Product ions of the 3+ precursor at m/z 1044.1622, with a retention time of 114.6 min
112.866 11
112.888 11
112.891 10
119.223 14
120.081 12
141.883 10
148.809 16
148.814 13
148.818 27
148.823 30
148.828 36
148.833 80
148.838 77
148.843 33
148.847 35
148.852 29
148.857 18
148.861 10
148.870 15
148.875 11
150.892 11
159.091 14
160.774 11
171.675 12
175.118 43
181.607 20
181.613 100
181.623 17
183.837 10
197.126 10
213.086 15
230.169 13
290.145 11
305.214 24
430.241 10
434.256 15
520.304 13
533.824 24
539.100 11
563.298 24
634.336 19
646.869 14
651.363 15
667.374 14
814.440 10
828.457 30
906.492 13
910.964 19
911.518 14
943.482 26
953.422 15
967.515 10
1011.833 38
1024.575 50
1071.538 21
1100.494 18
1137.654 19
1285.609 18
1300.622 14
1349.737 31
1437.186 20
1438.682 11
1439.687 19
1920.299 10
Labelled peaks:
175.118,y1
290.145,y2
953.422,y7
1100.494,y8
434.256,b1
563.298,b2
634.336,b3
533.824,b4++
646.869,b6++
120.081,F immonium
159.091,W immonium
305.214,whole tag
Peptide: (tmtpro)-EEAK(tmtpro)PES(ph)EEEAIFGSWFWDR (confidence 0.90)
Molecular formula: C127[13C]14H203N28[15N]4O46P
Monoisotopic mass: 3129.4618 Da
Precursor error: +1.0 ppm
Explained intensity: 17%
Cleavages seen: 9 of 19
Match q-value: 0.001
From protein: G-protein coupled receptor-associated sorting protein 2 (GPRASP2, Q96D09)
Taxon: Homo sapiens
Measured neutral mass: 3129.465 Da

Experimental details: Sample from Homo sapiens. Sample details: strain: RPE1; material: cells; tmt mix: wild type and Cdh1 mutant, barasertib and untreated. Digestion was done with trypsin. The instrument in this experiment was Orbitrap Eclipse; ions were fragmented by HCD.